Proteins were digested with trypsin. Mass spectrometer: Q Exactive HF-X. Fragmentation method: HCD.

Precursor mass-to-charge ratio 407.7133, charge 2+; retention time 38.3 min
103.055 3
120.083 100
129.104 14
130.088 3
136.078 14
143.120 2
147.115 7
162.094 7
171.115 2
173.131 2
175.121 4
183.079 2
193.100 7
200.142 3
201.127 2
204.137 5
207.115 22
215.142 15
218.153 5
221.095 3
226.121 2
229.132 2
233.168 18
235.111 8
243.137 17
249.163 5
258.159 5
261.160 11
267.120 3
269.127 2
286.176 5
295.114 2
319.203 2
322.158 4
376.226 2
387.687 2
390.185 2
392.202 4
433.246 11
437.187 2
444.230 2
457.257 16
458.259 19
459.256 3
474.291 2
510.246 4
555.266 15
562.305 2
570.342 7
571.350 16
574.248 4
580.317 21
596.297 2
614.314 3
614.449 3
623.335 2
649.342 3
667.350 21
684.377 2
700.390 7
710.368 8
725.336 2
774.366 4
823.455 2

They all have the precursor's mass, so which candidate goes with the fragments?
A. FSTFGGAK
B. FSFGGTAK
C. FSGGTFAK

Option B.

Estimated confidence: 0.99
Annotated peaks: {"imm. F": 120.083, "y1-H2O": 129.104, "y1-NH3": 130.088, "y1": 147.115, "y2-H2O": 200.142, "y2-NH3": 201.127, "a2": 207.115, "y2": 218.153, "b2": 235.111, "y3": 319.203, "y4": 376.226, "y5": 433.246, "y6-H2O": 562.305, "y6": 580.317, "y7-H2O": 649.342, "y7": 667.350}